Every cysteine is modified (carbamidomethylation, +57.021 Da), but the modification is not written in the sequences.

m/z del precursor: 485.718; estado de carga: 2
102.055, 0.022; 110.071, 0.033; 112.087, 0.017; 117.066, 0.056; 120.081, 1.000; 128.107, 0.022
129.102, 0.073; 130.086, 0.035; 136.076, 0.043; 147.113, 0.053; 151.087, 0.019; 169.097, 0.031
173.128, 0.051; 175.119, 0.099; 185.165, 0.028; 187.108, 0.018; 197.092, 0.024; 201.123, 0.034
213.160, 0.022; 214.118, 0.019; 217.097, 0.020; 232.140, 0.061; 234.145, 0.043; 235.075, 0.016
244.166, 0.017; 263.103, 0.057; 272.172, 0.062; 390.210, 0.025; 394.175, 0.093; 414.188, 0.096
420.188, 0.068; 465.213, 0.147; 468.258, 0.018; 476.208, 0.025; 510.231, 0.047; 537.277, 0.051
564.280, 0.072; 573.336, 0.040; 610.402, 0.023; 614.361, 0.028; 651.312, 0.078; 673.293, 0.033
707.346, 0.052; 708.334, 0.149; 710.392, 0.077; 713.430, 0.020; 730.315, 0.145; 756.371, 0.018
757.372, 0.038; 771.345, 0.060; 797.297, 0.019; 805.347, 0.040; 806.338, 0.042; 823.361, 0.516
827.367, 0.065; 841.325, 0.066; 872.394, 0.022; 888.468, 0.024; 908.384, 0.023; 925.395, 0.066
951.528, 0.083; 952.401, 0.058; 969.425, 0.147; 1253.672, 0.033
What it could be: {"FN[+0.9840]GSVACSK": "near certain"}
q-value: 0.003; Order not fixed by the main ion series: none
Explained peaks: [(120.081, "immonium F"), (129.102, "y1-H2O"), (130.086, "y1-NH3"), (147.113, "y1"), (169.097, "int SV-H2O"), (187.108, "int SV"), (234.145, "y2"), (263.103, "b2"), (394.175, "y3"), (465.213, "y4"), (564.280, "y5"), (651.312, "y6"), (708.334, "y7"), (805.347, "y8-H2O"), (806.338, "y8-NH3"), (823.361, "y8")]

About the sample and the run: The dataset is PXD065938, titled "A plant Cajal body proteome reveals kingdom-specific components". The sample was prepared from Nicotiana benthamiana. Sample conditions: material: leaf nuclear fractions and isolated Cajal bodies; extract: fluorescence-activated sorted nuclei and particles, crosslink reversed; method: label-free, Orbitrap Exploris 480, top20 HCD; pooled peak list. The proteins were cleaved with trypsin. These are deconvoluted peaks, so an ion of higher charge, the precursor included, can appear at its 1+ m/z.